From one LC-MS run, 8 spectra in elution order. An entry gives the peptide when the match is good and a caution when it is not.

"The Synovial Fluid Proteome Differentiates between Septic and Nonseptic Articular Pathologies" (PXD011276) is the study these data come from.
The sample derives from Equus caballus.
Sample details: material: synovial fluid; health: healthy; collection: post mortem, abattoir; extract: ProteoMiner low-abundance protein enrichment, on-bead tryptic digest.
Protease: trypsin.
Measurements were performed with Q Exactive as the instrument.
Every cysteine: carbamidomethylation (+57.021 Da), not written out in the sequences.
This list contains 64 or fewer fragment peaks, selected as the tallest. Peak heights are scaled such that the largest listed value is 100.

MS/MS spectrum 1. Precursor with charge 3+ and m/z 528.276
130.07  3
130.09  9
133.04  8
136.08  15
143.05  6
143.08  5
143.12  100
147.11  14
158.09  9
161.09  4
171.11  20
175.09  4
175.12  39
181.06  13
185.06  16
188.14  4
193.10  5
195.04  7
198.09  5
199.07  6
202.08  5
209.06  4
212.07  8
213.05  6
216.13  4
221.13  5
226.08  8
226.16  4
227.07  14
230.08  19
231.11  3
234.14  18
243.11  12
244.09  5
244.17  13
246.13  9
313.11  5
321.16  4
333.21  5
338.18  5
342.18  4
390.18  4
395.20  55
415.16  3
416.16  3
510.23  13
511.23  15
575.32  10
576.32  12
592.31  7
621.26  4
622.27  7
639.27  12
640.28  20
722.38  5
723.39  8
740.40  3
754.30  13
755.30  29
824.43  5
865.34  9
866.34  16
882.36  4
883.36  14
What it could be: unknown
Measured neutral mass: 1581.806 Da
Part of the spectrum fits: GLQDEDGYR (2+), giving b2 (171.11); y1 (175.12); y2 (338.18); y3 (395.20); y4 (510.23); y5 (639.27); y6 (754.30); y7 (882.36)

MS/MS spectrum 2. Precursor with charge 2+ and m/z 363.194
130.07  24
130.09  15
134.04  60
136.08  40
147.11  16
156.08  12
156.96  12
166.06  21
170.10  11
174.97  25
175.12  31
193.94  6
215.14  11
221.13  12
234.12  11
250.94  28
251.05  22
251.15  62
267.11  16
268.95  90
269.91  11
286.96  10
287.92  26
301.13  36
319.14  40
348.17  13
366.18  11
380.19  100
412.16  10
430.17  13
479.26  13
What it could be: not identified
Measured neutral mass: 724.373 Da

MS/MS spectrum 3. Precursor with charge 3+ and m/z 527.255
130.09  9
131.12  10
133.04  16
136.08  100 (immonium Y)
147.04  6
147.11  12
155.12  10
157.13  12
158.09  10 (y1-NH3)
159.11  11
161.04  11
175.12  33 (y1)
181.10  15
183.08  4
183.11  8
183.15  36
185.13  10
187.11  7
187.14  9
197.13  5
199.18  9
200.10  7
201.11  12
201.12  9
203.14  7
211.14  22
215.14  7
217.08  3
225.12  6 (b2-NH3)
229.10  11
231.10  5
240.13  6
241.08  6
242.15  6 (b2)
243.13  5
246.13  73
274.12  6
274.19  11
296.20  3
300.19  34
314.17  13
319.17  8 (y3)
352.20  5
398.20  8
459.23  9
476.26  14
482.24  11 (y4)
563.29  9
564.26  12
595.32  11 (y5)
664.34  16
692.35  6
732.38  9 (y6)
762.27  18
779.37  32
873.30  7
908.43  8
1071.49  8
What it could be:
* LQEEANYHLYGSR [fairly confident, 95%]
Molecular formula: C69H102N20O23; Calculated mass: 1578.7427 Da; Taxon: Equus caballus; Measured neutral mass: 1578.743 Da; Residues whose order the peaks leave open: L1-Q2, E3-Y7, G11-S12

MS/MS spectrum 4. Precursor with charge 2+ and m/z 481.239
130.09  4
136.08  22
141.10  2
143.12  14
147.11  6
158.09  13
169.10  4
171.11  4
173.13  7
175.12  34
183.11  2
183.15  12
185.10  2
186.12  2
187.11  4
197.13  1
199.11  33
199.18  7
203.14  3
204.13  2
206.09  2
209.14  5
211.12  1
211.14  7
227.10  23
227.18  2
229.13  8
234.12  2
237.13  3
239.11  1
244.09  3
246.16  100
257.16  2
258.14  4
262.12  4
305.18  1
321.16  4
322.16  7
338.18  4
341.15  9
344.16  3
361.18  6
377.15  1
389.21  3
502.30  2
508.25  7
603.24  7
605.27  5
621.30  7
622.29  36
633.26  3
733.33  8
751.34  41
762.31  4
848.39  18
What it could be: unassigned
Measured neutral mass: 960.463 Da

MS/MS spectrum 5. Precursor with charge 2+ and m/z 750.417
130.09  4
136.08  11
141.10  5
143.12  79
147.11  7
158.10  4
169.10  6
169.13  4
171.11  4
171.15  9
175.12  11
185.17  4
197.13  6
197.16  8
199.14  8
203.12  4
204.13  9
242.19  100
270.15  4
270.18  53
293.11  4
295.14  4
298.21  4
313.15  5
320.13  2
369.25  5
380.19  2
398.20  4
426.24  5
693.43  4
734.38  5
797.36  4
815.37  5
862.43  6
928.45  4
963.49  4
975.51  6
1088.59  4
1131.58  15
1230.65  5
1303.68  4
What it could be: unassigned
Measured neutral mass: 1498.819 Da

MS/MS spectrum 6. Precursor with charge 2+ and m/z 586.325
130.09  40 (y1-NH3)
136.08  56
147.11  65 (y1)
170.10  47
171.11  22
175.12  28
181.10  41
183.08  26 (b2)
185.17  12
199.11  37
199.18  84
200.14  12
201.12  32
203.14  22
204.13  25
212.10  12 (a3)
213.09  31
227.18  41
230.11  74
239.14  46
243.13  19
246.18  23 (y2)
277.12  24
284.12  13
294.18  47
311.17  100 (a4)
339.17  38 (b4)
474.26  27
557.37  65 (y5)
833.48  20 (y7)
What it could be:
* [Gln->pyro-Glu]-QAGVFEPTIVK [leaning, 65%]
Measured neutral mass: 1170.635 Da

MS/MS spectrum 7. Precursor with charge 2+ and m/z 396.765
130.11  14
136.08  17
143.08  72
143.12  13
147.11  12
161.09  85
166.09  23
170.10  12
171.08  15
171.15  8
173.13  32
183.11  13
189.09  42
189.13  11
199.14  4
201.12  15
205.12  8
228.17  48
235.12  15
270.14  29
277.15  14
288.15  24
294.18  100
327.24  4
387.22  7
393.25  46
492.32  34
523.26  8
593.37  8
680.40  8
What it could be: no confident match
Measured neutral mass: 791.515 Da

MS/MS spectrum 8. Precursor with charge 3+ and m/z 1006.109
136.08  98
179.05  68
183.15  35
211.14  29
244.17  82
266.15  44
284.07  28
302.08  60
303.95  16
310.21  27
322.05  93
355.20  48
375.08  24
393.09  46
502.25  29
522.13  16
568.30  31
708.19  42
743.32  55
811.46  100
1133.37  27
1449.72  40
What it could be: not identified
Measured neutral mass: 3015.305 Da